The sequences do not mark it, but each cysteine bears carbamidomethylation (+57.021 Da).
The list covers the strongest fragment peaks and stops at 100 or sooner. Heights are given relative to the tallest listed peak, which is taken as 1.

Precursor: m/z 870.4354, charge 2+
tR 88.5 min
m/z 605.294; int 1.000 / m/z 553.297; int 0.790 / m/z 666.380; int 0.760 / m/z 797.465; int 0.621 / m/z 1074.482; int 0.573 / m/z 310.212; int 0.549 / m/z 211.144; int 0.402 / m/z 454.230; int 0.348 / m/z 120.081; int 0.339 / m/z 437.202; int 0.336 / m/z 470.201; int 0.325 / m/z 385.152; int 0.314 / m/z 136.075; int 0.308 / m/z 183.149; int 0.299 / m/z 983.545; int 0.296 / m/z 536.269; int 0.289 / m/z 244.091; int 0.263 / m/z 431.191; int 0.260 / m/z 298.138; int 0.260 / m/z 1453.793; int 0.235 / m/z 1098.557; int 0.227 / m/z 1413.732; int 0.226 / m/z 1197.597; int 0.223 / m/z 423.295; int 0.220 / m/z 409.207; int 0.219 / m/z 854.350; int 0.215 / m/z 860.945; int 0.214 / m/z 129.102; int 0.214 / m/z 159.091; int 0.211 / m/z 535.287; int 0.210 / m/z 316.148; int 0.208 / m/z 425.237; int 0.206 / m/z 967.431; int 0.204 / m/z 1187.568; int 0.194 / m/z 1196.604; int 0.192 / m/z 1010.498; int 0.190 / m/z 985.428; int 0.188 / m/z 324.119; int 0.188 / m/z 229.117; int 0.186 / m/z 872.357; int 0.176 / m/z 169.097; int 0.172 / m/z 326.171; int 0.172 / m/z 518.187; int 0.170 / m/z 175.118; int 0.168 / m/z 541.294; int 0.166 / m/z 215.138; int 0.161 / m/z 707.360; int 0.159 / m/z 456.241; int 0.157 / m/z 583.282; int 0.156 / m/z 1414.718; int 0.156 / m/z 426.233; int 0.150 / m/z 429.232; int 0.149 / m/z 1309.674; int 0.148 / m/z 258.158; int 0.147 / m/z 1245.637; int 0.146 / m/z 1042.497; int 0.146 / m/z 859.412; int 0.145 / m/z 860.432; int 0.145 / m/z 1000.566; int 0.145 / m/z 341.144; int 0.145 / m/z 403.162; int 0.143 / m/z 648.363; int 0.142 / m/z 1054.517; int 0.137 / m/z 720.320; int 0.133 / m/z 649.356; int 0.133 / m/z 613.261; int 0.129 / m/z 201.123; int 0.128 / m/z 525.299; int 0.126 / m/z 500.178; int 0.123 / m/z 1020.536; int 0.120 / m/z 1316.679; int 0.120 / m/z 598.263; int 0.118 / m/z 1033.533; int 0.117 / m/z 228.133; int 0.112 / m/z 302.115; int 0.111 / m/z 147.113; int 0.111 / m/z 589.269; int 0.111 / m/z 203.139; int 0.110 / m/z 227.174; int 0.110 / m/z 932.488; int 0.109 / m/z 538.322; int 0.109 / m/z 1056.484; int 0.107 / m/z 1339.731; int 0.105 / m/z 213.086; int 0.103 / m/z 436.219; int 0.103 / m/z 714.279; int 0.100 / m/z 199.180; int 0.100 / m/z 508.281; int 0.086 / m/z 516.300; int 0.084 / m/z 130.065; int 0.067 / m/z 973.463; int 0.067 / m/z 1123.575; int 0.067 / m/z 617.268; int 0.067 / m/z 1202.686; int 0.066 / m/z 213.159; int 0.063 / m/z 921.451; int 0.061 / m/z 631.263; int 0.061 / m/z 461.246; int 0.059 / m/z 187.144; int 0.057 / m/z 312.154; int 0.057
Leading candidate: QDPIVLPAWDPM[+15.9949]GTLA
Estimated confidence: probable, 95%
Formula: C79H122N18O24S; Calculated monoisotopic mass: 1738.8600 Da; Error: -2.2 ppm; From protein: Bleomycin hydrolase (100117484, A0A7M7H9Q7)
Fragment ions:
| m/z | ion |
|---|---|
| 605.294 | y_6 |
| 553.297 | b_5 |
| 666.380 | b_6 |
| 1074.482 | y_10 |
| 310.212 | internal-PIV |
| 454.230 | b_4 |
| 437.202 | b_4-NH3 |
| 470.201 | internal-PAWD |
| 536.269 | b_5-NH3 |
| 244.091 | b_2 |
| 423.295 | internal-PIVL |
| 159.091 | imm(W) |
| 535.287 | b_5-H2O |
| 425.237 | internal-DPIV |
| 1187.568 | y_11 |
| 324.119 | b_3-NH3 |
| 326.171 | internal-DPI |
| 541.294 | y_6-CH4SO |
| 426.233 | a_4 |
| 341.144 | b_3 |
| 403.162 | internal-PM[+15.9949]GT |
| 648.363 | b_6-H2O |
| 720.320 | y_7 |
| 649.356 | b_6-NH3 |
| 525.299 | a_5 |
| 1020.536 | b_9 |
| 302.115 | internal-PM[+15.9949]G |
| 203.139 | y_2 |
| 1056.484 | y_10-H2O |
| 436.219 | b_4-H2O |
| 1123.575 | y_11-CH4SO |

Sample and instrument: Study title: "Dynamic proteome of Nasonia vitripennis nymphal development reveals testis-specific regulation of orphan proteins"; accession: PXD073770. Taxonomy: Nasonia vitripennis. Enzyme used for proteolysis: trypsin. Spectra were acquired on Q Exactive HF.